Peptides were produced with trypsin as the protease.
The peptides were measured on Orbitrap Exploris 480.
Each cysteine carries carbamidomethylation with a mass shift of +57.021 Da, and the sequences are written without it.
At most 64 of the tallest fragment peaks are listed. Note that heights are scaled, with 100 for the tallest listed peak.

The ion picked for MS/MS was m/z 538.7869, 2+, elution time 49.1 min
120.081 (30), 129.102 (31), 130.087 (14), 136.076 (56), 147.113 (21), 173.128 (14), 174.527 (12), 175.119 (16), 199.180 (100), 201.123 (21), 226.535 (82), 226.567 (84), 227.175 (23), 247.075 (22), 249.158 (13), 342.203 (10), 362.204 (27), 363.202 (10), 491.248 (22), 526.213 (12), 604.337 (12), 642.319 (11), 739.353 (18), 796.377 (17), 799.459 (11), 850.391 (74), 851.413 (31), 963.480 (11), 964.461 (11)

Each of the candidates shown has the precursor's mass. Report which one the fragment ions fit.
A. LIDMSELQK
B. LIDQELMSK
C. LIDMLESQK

C (LIDMLESQK).

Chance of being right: 0.99
Matched peaks: 129.102 y1-H2O, 130.087 y1-NH3, 147.113 y1, 199.180 a2, 227.175 b2, 342.203 b3, 362.204 y3, 491.248 y4, 604.337 y5, 850.391 y7, 963.480 y8